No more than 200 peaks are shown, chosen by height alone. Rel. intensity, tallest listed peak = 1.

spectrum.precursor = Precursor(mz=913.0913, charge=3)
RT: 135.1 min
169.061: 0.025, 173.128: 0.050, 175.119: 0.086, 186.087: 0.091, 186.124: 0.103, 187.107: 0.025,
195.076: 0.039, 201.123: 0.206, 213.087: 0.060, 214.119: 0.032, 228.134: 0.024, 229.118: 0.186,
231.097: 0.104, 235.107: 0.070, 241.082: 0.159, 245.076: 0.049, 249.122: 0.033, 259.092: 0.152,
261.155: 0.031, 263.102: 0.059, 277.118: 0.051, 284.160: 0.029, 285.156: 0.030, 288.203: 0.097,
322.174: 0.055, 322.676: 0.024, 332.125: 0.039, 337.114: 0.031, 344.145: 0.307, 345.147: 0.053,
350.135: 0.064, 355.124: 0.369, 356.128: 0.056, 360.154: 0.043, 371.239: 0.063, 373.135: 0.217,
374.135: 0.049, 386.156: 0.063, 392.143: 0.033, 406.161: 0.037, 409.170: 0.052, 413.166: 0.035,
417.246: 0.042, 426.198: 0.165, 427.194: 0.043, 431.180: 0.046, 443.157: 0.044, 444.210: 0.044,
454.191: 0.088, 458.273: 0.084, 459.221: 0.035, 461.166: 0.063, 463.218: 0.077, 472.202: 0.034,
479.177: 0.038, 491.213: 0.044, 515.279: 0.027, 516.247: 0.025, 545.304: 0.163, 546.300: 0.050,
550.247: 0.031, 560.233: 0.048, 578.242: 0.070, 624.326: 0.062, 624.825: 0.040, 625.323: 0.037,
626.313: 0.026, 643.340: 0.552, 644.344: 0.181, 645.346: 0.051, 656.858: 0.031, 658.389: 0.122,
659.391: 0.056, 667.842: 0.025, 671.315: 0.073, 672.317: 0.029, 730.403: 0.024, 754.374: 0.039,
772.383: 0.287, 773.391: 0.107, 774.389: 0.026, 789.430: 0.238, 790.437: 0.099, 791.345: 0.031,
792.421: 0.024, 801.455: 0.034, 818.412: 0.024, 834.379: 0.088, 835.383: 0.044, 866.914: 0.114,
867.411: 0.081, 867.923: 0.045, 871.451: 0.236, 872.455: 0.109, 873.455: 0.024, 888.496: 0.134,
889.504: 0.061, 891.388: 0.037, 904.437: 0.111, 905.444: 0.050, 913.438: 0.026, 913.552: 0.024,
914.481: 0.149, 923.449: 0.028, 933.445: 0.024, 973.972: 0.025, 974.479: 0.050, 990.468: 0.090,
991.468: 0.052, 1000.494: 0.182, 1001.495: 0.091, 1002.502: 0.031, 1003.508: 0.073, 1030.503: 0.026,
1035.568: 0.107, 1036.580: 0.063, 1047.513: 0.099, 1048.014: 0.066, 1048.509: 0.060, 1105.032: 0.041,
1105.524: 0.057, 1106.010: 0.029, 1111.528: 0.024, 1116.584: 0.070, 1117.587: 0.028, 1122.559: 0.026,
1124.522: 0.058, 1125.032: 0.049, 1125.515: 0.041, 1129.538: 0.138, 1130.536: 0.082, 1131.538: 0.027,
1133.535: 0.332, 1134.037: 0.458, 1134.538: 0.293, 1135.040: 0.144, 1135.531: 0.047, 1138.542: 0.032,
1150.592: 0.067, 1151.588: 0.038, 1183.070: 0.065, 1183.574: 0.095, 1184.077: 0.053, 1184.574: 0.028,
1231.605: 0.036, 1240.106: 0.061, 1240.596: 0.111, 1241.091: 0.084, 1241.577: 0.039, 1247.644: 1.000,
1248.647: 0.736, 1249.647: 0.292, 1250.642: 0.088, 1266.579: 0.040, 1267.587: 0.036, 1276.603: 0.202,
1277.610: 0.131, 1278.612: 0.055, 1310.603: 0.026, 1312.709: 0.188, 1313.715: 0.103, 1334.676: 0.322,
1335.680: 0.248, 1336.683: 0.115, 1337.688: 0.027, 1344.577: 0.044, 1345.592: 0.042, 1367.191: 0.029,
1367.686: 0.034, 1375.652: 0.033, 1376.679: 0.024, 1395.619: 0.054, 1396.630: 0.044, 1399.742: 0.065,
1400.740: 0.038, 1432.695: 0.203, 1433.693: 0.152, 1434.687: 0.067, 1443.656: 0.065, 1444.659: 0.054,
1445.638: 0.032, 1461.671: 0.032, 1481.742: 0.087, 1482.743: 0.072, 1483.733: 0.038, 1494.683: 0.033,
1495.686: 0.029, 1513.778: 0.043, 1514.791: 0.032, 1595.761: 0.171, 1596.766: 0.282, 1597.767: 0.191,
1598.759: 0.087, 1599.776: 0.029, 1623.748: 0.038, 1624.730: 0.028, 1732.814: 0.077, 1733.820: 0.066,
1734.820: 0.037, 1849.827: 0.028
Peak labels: 643.34 (y5) | 1134.04 (y19++ 13C) | 355.12 (b3-H2O) | 1133.54 (y19++) | 1134.54 (y19++ 13C2) | 772.38 (y6) | 871.45 (y7) | 373.14 (b3) | 1432.70 (y12) | 1276.60 (y10) | 1000.49 (y8) | 644.34 (y5 13C) | 1595.76 (y13) | 241.08 (b2-H2O) | 259.09 (b2) | 1433.69 (y12 13C) | 1135.04 (y19++ 13C3) | 1129.54 (y9) | 1277.61 (y10 13C) | 866.91 (y14++) | 872.46 (y7 13C) | 773.39 (y6 13C) | 231.10 (a2) | 186.12 (internal NV-CO) | 1047.51 (y17++) | 288.20 (y2) | 1183.57 (y20++ 13C) | 1001.50 (y8 13C) | 454.19 (b4-H2O) | 175.12 (y1) | 1130.54 (y9 13C) | 867.41 (y14++ 13C) | 1732.81 (y14) | 235.11 (internal DF-CO) | 1434.69 (y12 13C2) | 1733.82 (y14 13C) | 1048.01 (y17++ 13C) | 1183.07 (y20++) | 1443.66 (b13-H2O) | 1048.51 (y17++ 13C2) | 263.10 (internal DF) | 1105.52 (y18++ 13C) | 356.13 (b3-H2O 13C) | 1278.61 (y10 13C2) | 322.17 (y5++) | 1444.66 (b13-H2O 13C) | 1184.08 (y20++ 13C2) | 645.35 (y5 13C2) | 277.12 (internal FE) | 974.48 (y16++ 13C) | 374.14 (b3 13C) | 1344.58 (b12-H2O) | 444.21 (a4) | 1345.59 (b12-H2O 13C) | 417.25 (y3) | 1105.03 (y18++) | 754.37 (y6-H2O) | 406.16 (internal FEE) | 1734.82 (y14 13C2) | 472.20 (b4) | 249.12 (internal FT) | 1461.67 (b13) | 214.12 (internal NV) | 1002.50 (y8 13C2) | 923.45 (y15++) | 1184.57 (y20++ 13C3) | 1131.54 (y9 13C2) | 774.39 (y6 13C2) | 626.31 (y5-NH3) | 973.97 (y16++) | 322.68 (y5++ 13C) | 1111.53 (y9-H2O) | 873.46 (y7 13C2)
Putative peptide: EENVGDFTLHYGVFEEVEPEELR - 99%
Elemental formula: C122H177N29O43
Calculated monoisotopic mass: 2736.2555 Da
Precursor error: -1.3 ppm
Matched intensity: 43%
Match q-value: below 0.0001
Source protein: Alanine--tRNA ligase (alaS, O67323)
Protein positions: 759-781
Taxon: Aquifex aeolicus
Another precursor seems to contribute: VEDFSPDFVMLSSPVR, 2+, precursor 912.95. Ions: 229.12 (b2) | 344.15 (b3) | 371.24 (y3) | 458.27 (y4) | 491.21 (b4) | 545.30 (y5) | 578.24 (b5) | 658.39 (y6) | 789.43 (y7) | 888.50 (y8) | 1035.57 (y9) | 1150.59 (y10) | 1247.64 (y11) | 1334.68 (y12) | 1481.74 (y13) | 1596.77 (y14)

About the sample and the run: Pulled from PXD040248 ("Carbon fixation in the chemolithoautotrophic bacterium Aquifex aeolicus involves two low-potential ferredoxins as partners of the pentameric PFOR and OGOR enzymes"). Species: Aquifex aeolicus. Sample conditions: strain: VF5; material: cells; medium: SME mineral medium with thiosulfate under H2/CO2; time: late exponential phase; extract: total protein extract (5% SDS), S-Trap digestion. Proteolysis was carried out with trypsin. Instrument: Q Exactive (fragmentation by HCD).